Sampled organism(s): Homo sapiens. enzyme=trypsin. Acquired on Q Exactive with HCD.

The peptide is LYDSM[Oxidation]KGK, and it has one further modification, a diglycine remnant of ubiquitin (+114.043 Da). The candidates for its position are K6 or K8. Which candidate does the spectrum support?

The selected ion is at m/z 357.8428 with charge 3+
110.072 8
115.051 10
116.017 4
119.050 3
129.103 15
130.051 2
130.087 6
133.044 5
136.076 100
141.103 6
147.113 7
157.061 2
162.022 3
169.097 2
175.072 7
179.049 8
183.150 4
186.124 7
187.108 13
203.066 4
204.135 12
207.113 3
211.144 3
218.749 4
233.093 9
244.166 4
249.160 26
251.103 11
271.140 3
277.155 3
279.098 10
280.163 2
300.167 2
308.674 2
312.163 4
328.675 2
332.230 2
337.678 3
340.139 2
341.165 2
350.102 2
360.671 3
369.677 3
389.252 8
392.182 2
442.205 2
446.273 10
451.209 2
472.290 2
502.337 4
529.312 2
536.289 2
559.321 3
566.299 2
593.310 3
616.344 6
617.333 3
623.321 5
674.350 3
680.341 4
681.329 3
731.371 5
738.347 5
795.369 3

Assigned site K6: LYDSM[Oxidation]K[GG]GK. Agreement with y1 at 147.113 and y2 at 204.135 is found for K6 but not for K8.

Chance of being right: 99%
What each peak is: 129.103 [y1-H2O], 130.087 [y1-NH3], 136.076 [Y immonium], 147.113 [y1], 175.072 [int. DS-CO], 186.124 [y2-H2O], 187.108 [y2-NH3], 203.066 [int. DS], 204.135 [y2], 249.160 [a2], 251.103 [int. YD-CO], 277.155 [b2], 279.098 [int. YD], 300.167 [int. K[GG]G], 350.102 [int. DSM[Oxidation]], 392.182 [b3], 446.273 [y3], 529.312 [y4-CH4SO], 593.310 [y4], 616.344 [y5-CH4SO], 680.341 [y5], 731.371 [y6-CH4SO], 795.369 [y6]